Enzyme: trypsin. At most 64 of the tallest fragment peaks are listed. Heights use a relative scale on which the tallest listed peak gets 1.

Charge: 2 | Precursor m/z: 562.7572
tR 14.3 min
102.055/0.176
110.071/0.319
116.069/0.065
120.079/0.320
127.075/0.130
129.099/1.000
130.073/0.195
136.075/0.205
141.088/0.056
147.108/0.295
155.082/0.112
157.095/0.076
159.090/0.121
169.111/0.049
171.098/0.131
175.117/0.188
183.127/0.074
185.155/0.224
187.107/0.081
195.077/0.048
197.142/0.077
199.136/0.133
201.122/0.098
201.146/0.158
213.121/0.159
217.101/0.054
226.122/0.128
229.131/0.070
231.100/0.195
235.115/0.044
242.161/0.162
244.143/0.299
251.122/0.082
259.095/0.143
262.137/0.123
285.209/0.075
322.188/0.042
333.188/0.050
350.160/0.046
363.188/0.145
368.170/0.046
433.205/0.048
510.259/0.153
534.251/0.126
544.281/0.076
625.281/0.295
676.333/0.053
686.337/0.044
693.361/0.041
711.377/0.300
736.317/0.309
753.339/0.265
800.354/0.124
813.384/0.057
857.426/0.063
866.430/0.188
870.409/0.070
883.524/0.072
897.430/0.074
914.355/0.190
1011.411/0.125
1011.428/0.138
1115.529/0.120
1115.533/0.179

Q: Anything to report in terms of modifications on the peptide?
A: None to report.

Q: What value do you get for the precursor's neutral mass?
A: Subtract 1.00728 from the m/z and multiply the result by 2: 1123.500 Da.

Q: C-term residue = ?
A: K, that is, lysine.

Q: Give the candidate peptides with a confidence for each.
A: EEIQDFTDK
Conf.: very high
Close rivals: nothing close

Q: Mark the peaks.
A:
y2: 262.137
y3: 363.188
y4: 510.259
y5: 625.281
y6: 753.339
y7: 866.430
b2: 259.095
y6-NH3: 736.317
y6-H2O(2+): 368.170
a1: 102.055
a2: 231.100
immonium F: 120.079

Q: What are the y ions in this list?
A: y2, y3, y4, y5, y6 and y7.

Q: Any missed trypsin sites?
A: It has none.

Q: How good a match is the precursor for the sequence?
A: A theoretical m/z of 562.7589 puts the error at -3.1 ppm.

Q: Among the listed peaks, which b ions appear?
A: b2.